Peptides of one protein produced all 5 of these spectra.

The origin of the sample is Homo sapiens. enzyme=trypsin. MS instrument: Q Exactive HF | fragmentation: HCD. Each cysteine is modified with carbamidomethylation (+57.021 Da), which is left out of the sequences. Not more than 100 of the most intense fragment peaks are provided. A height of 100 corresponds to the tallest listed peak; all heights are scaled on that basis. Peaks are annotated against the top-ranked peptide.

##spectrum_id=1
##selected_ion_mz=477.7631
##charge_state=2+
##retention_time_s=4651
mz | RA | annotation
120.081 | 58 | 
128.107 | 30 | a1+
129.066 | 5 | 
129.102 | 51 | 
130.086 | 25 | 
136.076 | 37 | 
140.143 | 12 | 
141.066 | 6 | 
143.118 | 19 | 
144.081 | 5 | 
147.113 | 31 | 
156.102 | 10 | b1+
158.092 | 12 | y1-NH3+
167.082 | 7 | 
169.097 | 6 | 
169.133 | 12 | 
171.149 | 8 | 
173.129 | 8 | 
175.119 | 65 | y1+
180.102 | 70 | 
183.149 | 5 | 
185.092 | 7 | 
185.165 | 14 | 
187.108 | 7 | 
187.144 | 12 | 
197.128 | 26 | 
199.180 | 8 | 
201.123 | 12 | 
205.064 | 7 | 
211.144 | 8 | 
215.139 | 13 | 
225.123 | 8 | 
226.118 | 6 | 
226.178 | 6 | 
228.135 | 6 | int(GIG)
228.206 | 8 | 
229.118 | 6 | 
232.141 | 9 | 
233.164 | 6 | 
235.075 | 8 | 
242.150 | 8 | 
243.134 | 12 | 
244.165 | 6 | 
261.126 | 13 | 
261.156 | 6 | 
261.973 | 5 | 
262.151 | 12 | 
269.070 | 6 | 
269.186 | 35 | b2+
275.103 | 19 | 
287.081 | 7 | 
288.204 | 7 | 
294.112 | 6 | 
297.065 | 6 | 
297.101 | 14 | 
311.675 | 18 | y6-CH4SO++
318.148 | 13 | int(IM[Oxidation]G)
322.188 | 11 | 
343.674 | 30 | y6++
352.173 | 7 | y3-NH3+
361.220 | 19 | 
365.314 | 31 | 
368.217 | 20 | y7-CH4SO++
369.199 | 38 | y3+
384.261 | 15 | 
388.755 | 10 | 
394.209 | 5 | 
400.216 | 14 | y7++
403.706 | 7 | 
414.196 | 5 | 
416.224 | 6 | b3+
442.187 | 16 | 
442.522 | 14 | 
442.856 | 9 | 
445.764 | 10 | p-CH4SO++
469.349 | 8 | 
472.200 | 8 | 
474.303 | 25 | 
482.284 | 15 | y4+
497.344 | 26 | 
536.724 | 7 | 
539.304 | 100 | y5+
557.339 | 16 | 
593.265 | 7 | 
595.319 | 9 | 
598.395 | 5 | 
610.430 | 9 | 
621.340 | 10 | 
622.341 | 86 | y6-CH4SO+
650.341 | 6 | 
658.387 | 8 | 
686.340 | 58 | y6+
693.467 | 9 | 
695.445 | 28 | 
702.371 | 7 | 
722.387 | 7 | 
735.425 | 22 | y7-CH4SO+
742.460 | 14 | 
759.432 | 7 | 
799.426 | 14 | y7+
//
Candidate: [Acetyl]-LIM[Oxidation]GIGHR [0.85]

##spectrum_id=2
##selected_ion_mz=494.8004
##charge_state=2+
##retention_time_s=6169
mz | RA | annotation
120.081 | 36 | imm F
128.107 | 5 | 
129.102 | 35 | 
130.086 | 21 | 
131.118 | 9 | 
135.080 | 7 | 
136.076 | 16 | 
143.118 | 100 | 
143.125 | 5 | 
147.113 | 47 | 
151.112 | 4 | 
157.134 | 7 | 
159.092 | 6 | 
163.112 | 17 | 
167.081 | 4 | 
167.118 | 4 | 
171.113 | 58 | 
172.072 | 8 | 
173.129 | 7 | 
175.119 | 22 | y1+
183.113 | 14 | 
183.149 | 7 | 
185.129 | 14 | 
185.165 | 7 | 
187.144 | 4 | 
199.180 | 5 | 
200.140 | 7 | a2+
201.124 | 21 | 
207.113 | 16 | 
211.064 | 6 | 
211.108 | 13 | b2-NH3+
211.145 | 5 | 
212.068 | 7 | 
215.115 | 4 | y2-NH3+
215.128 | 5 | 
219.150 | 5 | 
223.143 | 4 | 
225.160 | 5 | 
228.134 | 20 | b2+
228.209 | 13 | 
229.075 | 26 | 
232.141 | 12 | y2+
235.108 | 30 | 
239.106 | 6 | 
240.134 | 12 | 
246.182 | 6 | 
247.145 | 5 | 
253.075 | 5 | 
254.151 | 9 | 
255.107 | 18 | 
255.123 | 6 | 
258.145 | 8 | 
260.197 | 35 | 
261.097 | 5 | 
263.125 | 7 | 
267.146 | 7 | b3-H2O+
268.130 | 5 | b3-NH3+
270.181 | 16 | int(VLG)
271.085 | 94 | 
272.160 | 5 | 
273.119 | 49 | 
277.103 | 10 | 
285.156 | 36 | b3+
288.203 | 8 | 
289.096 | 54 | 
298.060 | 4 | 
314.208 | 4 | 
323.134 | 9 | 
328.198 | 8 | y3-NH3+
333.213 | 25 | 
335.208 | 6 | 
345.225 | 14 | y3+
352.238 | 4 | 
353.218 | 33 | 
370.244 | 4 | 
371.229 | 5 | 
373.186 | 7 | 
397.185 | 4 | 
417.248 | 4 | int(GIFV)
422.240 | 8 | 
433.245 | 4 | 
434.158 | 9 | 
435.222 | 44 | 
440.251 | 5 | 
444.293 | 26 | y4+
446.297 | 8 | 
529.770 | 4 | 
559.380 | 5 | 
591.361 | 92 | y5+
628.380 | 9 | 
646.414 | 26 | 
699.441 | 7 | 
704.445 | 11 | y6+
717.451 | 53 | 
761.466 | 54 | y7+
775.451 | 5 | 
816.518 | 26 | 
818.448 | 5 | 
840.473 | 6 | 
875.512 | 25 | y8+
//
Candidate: LNGIFVLGR [0.99]

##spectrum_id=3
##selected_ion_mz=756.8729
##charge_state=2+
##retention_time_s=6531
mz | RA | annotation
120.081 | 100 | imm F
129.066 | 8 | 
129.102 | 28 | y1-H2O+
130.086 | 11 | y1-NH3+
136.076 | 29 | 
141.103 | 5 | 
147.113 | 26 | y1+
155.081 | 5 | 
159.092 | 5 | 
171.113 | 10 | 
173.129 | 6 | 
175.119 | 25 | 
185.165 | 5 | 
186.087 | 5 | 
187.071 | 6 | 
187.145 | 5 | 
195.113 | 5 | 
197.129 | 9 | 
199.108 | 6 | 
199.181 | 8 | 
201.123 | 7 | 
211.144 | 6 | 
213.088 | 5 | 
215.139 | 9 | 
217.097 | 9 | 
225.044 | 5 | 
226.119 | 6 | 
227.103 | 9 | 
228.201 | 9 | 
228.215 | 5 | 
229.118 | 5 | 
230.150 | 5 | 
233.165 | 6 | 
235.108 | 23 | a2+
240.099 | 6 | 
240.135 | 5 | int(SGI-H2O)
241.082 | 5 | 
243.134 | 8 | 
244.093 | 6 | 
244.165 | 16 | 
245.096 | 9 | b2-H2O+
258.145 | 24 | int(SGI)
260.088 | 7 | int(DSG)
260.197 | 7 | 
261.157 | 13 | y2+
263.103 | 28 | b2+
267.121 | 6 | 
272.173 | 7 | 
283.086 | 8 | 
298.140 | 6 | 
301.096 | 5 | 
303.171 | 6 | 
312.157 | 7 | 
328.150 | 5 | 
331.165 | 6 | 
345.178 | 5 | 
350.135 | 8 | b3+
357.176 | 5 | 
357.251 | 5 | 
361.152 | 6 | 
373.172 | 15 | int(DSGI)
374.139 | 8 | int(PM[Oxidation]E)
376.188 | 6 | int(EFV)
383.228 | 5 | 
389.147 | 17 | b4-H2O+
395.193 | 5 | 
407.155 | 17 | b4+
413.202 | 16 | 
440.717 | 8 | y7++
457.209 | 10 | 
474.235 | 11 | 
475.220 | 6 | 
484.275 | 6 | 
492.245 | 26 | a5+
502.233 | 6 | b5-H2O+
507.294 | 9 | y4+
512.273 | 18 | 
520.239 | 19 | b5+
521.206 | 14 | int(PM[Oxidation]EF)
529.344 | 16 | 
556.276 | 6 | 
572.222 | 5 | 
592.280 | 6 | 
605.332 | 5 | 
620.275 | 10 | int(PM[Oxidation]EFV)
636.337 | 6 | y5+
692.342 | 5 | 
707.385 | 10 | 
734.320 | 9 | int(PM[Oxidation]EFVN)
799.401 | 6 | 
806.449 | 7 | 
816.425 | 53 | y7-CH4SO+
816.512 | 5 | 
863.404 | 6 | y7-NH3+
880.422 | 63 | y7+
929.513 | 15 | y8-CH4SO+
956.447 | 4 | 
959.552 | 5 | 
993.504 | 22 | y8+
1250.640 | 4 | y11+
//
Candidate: FDSGIIPM[Oxidation]EFVNK [0.98]

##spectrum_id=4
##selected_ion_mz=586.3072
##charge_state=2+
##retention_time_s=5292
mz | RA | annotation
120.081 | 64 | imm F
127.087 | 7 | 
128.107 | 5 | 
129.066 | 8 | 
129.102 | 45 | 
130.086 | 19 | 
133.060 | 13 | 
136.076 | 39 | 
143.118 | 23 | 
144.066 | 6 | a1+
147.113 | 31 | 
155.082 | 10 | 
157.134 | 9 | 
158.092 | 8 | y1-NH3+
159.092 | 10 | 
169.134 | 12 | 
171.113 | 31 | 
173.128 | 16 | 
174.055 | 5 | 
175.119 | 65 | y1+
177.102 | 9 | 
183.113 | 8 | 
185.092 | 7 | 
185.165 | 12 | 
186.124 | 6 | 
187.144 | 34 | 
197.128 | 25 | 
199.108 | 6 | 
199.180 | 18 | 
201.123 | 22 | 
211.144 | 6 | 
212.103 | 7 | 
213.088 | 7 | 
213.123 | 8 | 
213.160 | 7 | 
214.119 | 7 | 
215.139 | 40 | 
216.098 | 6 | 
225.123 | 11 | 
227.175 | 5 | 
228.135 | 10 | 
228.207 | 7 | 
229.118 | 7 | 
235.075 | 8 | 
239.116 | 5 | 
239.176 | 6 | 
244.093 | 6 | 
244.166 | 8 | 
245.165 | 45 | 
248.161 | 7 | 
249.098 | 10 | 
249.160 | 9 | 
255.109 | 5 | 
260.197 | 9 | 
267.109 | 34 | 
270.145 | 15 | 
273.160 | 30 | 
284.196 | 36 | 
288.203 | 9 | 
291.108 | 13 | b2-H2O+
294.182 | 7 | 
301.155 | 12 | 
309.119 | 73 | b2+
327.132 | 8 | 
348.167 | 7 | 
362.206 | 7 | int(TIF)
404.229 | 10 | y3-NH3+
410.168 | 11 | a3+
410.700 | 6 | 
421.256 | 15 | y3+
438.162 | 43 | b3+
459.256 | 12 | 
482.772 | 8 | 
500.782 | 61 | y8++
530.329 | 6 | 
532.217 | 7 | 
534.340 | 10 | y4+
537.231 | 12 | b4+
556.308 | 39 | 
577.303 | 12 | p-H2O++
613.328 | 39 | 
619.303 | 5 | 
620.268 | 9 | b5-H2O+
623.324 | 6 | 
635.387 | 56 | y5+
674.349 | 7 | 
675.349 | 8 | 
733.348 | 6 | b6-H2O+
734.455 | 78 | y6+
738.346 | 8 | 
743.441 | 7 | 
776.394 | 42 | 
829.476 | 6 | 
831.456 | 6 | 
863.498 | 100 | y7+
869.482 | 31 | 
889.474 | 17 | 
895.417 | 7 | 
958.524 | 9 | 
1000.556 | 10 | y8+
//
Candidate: [Acetyl]-EHEVTIFVR [0.90]

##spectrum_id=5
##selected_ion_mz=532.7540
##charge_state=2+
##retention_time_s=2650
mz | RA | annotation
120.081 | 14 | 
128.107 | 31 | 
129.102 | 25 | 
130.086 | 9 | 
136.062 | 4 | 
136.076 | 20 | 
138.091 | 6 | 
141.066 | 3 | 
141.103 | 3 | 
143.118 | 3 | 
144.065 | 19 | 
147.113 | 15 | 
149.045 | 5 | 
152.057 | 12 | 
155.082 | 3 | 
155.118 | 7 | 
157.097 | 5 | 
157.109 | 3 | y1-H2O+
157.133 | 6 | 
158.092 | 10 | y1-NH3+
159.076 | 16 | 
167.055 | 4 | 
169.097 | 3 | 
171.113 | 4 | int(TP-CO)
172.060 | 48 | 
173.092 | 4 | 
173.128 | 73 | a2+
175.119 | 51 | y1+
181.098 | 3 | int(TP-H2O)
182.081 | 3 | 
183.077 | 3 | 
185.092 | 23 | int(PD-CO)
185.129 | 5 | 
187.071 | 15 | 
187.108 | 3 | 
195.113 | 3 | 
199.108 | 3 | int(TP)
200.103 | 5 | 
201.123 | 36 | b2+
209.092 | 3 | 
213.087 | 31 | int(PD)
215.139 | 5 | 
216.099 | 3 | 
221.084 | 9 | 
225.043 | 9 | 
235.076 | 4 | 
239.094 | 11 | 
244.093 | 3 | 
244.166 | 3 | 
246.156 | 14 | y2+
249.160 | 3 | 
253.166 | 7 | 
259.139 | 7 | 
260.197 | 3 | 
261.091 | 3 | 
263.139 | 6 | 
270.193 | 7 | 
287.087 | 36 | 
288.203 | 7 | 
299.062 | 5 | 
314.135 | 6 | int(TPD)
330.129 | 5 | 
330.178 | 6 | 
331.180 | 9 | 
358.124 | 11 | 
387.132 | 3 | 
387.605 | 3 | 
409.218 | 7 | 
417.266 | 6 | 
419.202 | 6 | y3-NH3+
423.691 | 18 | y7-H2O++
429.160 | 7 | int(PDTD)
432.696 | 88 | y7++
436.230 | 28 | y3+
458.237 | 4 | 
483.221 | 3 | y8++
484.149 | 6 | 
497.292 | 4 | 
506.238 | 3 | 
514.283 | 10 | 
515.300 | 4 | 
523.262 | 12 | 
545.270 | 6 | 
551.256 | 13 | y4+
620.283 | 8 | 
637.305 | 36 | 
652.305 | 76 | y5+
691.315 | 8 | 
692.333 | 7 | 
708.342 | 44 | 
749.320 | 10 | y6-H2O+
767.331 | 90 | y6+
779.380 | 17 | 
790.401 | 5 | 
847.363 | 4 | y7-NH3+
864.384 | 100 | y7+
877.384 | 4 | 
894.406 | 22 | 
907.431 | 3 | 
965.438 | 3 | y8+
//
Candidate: VTPDTDW[Trp->Kynurenin]AR [0.90]

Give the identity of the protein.
ATP-citrate synthase (ACLY, P53396).

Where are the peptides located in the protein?
VTPDTDWAR (34-42), EHEVTIFVR (370-378), FDSGIIPMEFVNK (950-962), LIMGIGHR (969-976), LNGIFVLGR (1057-1065).

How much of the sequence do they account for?
48 of its 1101 residues (4%).